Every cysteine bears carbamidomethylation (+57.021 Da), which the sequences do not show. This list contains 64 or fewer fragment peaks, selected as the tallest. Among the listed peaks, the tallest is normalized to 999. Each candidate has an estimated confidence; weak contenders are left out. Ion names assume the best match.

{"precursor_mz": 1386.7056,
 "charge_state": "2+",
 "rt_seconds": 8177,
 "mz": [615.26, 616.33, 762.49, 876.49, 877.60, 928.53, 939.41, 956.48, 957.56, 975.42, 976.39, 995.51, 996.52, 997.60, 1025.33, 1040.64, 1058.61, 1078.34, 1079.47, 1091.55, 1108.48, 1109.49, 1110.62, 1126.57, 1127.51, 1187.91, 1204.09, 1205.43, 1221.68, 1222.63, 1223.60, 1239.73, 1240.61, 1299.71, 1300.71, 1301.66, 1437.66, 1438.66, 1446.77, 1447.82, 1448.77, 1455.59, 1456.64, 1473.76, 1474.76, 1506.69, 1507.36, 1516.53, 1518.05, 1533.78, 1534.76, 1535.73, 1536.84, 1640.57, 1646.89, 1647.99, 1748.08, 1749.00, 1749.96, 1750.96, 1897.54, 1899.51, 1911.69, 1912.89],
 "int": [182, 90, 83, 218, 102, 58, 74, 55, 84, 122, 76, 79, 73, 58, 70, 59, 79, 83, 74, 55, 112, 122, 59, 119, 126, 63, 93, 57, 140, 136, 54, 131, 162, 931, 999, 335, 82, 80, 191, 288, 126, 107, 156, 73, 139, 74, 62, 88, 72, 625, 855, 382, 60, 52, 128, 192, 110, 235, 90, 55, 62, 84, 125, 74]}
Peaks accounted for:
y6	615.26
y7	762.49
y8	876.49
y9	975.42
y12	1299.71
y13	1446.77
y14	1533.78
y15	1646.89
y16	1748.08
y17++	956.48
b9	1025.33
b10	1126.57
b11	1239.73
b13	1473.76
y9-H2O	957.56
b10-H2O	1108.48
b10-NH3	1109.49
b11-H2O	1221.68
b13-H2O	1455.59
b13-NH3	1456.64
y6 M+1	616.33
y8 M+1	877.60
y9 M+1	976.39
b10-NH3 M+1	1110.62
Possible peptides:
  IIGDGENYYTISFPNLVNFPGISNK | good, 90%
Mods: none
Calculated monoisotopic mass: 2771.3806 Da
Precursor mass error: +5.8 ppm
Matched intensity: 41%
Cleavages seen: 10 of 24
Source protein: Uncharacterized protein (Bd2680, Q6MJT8)
Position in protein: 999-1023
Taxon: Bdellovibrio bacteriovorus
Neutral mass: 2771.397 Da
Residues the ladder does not order: I1-Y8, P14-L16, P20-K25

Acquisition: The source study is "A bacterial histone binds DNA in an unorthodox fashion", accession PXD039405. Sample details: organism: Bdellovibrio bacteriovorus; material: cells; extract: sucrose gradient top fraction (soluble cytosolic proteins); method: LTQ Orbitrap Velos, CID, 120 min stepped gradient. Proteins were proteolysed with trypsin. The peptide ions were fragmented by CID. Fragments were measured at unit resolution, so match them within 0.5 m/z.